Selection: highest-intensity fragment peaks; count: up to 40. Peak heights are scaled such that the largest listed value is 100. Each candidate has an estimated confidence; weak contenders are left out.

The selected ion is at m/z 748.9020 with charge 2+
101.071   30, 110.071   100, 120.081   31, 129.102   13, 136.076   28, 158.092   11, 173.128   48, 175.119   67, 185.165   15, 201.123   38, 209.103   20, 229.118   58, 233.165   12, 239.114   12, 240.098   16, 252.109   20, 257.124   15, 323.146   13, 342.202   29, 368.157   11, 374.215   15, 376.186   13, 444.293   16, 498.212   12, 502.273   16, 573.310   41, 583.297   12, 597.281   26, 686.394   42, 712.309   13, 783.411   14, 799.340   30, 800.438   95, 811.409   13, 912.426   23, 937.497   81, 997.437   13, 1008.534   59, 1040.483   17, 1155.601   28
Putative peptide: LDIFAHNLAQAQR (very high)
Formula: C66H105N21O19
Share of listed intensity explained: 72%
Precursor neutral mass: 1495.789 Da
Residues whose order the peaks leave open: L1-D2, A11-Q12
Fragment matches:
mz,ion
101.07,imm(Q)
110.07,imm(H)
120.08,imm(F)
158.09,y1-NH3
175.12,y1
201.12,a2
209.10,internal-AH
229.12,b2
252.11,internal-HN
323.15,internal-AHN
342.20,b3
374.22,y3
376.19,internal-DIF
502.27,y4
573.31,y5
686.39,y6
783.41,y7-NH3
800.44,y7
811.41,b7
937.50,y8
1008.53,y9
1155.60,y10

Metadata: Sample source (organism): Homo sapiens. Conditions of this sample: clinical group: histologically normal; time: adult; material: platelets; extract: basic reversed-phase peptide fractionation; method: basic reversed-phase fractionation, LTQ Orbitrap Velos; fraction: 01. Digestion: trypsin. Fragmentation mode: HCD.